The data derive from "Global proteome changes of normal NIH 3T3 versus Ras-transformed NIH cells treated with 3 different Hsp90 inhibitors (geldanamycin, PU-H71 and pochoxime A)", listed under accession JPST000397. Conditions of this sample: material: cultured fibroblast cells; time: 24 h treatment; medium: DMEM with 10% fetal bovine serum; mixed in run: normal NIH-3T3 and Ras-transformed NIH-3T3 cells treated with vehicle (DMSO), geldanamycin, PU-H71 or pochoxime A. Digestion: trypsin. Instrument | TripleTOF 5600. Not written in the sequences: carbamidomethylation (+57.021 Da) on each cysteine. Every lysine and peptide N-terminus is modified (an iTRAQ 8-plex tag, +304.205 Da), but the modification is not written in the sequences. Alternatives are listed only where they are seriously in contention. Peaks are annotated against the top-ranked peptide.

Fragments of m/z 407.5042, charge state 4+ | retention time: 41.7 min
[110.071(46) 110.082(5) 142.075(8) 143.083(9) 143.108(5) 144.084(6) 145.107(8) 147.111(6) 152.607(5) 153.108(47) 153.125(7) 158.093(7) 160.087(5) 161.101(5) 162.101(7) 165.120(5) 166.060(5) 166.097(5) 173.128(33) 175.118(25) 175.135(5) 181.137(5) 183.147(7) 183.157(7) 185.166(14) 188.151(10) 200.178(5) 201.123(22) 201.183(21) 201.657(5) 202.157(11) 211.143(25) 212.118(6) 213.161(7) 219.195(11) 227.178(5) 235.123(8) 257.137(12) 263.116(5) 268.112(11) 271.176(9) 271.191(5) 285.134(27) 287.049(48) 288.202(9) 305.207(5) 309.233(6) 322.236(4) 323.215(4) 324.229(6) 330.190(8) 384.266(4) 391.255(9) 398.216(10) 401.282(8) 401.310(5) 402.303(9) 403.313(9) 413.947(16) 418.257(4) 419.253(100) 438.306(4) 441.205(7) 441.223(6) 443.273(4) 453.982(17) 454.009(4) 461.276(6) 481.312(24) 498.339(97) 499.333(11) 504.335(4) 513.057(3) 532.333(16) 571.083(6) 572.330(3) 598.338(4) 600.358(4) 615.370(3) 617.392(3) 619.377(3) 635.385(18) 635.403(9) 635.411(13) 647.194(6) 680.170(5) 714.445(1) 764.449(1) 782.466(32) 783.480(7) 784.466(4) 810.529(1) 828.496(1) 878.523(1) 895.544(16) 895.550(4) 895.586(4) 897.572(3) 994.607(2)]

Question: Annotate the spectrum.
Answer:
| m/z | ion |
|---|---|
| 175.118 | y1 +R |
| 288.202 | y2 +L |
| 401.282 | y3 +L |
| 498.339 | y4 +P |
| 635.403 | y5 +H |
| 782.466 | y6 +F |
| 895.550 | y7 +I |
| 994.607 | y8 +V |
| 419.253 | b1 +N |
| 532.333 | b2 +I |
| 158.093 | y1-NH3 |
| 271.176 | y2-NH3 |
| 481.312 | y4-NH3 |
| 878.523 | y7-NH3 |
| 615.370 | b3-H2O |
| 714.445 | b4-H2O |
| 391.255 | a1 |
| 504.335 | a2 |
| 324.229 | int PLL |
| 398.216 | int IFH |
| 461.276 | int TVIF |
| 110.071 | H immonium |

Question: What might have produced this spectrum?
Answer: NITVIFHPLLR
Certainty: confident, 99%
Competing matches: n/a

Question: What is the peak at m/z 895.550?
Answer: For m/z 895.550, the assignment is y7: the last 7 residues (IFHPLLR), charge 1+.

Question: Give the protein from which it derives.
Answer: Exocyst complex component 4 (Exoc4, O35382), residues 496 to 506.

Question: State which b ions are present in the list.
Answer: b1 and b2.

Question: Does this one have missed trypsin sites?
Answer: It has none.